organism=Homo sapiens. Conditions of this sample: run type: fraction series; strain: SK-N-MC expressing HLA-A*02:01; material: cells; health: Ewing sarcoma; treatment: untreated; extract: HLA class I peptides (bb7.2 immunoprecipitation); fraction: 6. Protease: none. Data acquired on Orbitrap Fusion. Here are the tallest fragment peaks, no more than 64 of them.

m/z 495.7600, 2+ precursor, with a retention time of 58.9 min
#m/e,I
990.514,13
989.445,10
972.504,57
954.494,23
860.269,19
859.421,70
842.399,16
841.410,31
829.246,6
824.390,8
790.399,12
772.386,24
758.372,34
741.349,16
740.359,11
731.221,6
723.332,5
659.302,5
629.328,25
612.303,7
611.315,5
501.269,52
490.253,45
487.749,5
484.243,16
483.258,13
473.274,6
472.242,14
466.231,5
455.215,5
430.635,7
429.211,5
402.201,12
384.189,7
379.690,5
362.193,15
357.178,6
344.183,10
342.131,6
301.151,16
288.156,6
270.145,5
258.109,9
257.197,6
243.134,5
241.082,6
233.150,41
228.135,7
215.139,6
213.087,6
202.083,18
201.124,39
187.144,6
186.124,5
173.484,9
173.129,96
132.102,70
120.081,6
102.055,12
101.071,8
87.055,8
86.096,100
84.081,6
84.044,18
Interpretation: SLSNVQETL
Est. probability: 0.99
Monoisotopic mass: 989.5029 Da; Mass error: +2.5 ppm; Protein: Kelch-like protein 22 (KLHL22, Q53GT1); Organism: Homo sapiens; Observed mass: 989.505 Da
Annotation: 84.044: E-H2O immonium, 86.096: L/I immonium, 87.055: N immonium, 101.071: Q immonium, 102.055: E immonium, 132.102: y1, 173.129: a2, 201.124: b2, 202.083: internal SN, 215.139: y2-H2O, 228.135: internal VQ, 233.150: y2, 258.109: internal QE, 270.145: b3-H2O, 288.156: b3, 301.151: internal SNV, 344.183: y3-H2O, 357.178: internal VQE, 362.193: y3, 384.189: b4-H2O, 402.201: b4, 429.211: internal SNVQ, 472.242: y4-H2O, 473.274: a5, 483.258: b5-H2O, 484.243: b5-NH3, 490.253: y4, 501.269: b5, 611.315: b6-H2O, 612.303: b6-NH3, 629.328: b6, 740.359: b7-H2O, 741.349: b7-NH3, 758.372: b7, 772.386: y7-H2O, 790.399: y7, 841.410: b8-H2O, 842.399: b8-NH3, 859.421: b8, 990.514: precursor